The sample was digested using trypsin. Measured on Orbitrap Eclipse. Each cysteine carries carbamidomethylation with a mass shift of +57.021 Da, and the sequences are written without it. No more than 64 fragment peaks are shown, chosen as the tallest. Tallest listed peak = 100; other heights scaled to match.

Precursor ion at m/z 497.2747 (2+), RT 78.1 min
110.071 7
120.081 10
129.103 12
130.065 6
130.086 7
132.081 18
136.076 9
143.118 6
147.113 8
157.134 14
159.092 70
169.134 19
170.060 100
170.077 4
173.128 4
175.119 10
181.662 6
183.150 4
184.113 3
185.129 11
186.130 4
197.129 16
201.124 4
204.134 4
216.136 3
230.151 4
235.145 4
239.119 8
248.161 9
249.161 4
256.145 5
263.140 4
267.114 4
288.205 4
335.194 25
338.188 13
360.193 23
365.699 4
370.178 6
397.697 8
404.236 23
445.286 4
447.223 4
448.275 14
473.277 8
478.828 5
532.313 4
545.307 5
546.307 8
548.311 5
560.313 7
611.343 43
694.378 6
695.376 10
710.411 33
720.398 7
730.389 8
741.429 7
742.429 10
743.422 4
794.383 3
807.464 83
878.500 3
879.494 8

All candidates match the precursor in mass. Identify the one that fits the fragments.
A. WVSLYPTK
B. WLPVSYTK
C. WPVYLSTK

C, sequence WPVYLSTK. Count the b and y ions that match: 4 for A, 5 for B and 8 for C.

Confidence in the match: 0.99
Assignments:
* 129.103 = y1-H2O
* 130.086 = y1-NH3
* 136.076 = Imm-Y
* 147.113 = y1
* 159.092 = Imm-W
* 169.134 = internal PV-CO
* 173.128 = internal LS-CO
* 197.129 = internal PV
* 201.124 = internal LS
* 230.151 = y2-H2O
* 235.145 = internal VY-CO
* 248.161 = y2
* 256.145 = a2
* 263.140 = internal VY
* 335.194 = y3
* 360.193 = internal PVY
* 404.236 = y7²⁺
* 448.275 = y4
* 473.277 = internal PVYL
* 560.313 = internal PVYLS
* 611.343 = y5
* 710.411 = y6
* 807.464 = y7